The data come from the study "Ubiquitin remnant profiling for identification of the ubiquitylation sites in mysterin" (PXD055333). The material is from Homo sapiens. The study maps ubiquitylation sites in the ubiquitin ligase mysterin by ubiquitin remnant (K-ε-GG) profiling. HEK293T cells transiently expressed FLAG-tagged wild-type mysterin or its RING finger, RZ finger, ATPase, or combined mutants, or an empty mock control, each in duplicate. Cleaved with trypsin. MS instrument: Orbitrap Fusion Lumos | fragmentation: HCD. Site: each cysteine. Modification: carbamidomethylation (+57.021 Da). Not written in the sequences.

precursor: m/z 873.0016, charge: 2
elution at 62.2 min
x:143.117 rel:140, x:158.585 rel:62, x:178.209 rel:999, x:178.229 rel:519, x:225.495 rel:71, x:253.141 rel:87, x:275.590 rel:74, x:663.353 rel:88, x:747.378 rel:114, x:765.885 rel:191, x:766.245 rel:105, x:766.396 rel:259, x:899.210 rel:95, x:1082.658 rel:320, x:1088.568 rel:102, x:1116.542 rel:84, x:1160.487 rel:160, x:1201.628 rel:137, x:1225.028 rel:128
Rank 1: LPSDLHPIK(+114.04)VVEGVK
P(correct): 0.40
Other candidates: LPSDLHPIKVVEGVK(+114.04) [0.20]
Peak assignments for the first candidate: 663.353 is b6; 1082.658 is y9